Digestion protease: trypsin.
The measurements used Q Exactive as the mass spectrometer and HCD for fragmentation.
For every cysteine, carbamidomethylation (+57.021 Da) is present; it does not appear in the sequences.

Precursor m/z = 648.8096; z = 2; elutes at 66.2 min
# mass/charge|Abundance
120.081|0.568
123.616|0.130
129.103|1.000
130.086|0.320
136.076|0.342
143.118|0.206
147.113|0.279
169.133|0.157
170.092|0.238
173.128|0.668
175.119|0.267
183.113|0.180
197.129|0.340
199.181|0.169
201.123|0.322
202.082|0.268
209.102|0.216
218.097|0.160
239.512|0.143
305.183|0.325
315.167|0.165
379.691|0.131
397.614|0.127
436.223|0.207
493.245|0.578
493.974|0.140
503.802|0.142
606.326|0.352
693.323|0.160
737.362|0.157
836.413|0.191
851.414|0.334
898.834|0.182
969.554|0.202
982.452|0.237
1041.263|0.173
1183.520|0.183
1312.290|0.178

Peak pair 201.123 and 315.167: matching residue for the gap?
For a gap of 114.044, the match is asparagine (N), with residue mass 114.043.

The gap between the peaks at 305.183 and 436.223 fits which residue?
gap=131.040; residue=methionine (M); residue mass=131.040

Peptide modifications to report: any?
No, nothing to report.

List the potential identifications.
LSNMNMLGMGTK
ID confidence: almost certain, 99%
Could also be: none in contention

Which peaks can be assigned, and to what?
129.103 = y1-H2O, 173.128 = a2, 493.245 = y5, 606.326 = y6, 851.414 = y8, 305.183 = y3, 201.123 = b2, 130.086 = y1-NH3, 147.113 = y1, 202.082 = internal-SN, 982.452 = y9, 436.223 = y4, 1183.520 = y11, 183.113 = b2-H2O, 315.167 = b3, 737.362 = y7

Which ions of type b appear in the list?
b2 and b3.

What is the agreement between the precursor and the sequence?
Error +0.8 ppm vs. calculated m/z 648.8091.

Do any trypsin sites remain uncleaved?
Zero.

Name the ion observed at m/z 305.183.
The identity of the m/z 305.183 peak is y3: the last 3 residues (GTK), charge 1+.